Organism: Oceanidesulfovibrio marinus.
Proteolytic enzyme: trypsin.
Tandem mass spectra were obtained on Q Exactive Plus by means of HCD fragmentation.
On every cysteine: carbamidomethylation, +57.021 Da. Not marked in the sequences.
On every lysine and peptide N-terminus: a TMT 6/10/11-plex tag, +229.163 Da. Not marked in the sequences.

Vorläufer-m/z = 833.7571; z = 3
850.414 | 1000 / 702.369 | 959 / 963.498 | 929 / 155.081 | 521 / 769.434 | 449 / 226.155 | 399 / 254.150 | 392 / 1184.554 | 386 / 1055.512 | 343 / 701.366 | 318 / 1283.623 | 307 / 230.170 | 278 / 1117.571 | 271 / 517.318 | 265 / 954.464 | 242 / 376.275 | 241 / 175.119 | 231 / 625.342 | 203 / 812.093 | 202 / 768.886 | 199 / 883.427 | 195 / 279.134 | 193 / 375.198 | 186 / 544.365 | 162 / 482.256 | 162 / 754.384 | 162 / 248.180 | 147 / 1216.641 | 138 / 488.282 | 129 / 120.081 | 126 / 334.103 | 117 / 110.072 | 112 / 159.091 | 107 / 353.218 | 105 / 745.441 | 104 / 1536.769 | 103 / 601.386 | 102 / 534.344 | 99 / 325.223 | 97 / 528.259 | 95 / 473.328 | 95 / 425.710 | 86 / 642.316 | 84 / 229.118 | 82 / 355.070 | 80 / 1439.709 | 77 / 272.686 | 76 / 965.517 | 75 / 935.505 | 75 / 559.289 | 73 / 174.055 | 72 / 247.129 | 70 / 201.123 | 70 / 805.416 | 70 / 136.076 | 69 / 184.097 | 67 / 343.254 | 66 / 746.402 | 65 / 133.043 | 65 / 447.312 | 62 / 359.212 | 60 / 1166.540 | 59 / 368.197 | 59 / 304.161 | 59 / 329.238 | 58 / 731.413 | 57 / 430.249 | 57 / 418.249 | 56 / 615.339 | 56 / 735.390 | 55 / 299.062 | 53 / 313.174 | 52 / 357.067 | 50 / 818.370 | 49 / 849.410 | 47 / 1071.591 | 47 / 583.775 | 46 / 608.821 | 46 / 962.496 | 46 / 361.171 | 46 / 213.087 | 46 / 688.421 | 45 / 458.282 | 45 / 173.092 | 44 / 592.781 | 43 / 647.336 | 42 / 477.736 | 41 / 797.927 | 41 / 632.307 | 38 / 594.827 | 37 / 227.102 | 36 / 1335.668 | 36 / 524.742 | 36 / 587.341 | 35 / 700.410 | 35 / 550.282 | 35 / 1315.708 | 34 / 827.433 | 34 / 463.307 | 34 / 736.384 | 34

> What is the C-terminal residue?
Arginine (R).

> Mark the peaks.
{"b5": 850.414, "b6": 963.498, "int. PG": 155.081, "int. PGV": 254.150, "y10": 1184.554, "y9": 1055.512, "y11": 1283.623, "cleaved tag": 230.170, "b8": 1117.571, "b3": 517.318, "y8": 954.464, "y1": 175.119, "y5": 625.342, "y14^2": 768.886, "y7": 883.427, "y3": 375.198, "y6": 754.384, "b9": 1216.641, "y4": 488.282, "int. W[+31.9898]D": 334.103, "Imm-H": 110.072, "Imm-W": 159.091, "int. PGVV": 353.218, "y14": 1536.769, "y9^2": 528.259, "y11^2": 642.316, "int. DL": 229.118, "y13": 1439.709, "a6": 935.505, "int. TV": 201.123, "y10-H2O": 1166.540, "y2": 304.161, "b2": 418.249, "b4": 735.390, "y5^2": 313.174, "y10-H2O^2": 583.775, "int. TA": 173.092, "y10^2": 592.781, "y8^2": 477.736, "b10": 1315.708}

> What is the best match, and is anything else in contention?
STVW[+31.9898]DLPGVVETAEEHIAER [0.90]

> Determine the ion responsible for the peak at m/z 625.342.
m/z 625.342 is y5: the last 5 residues (HIAER), charge 1+.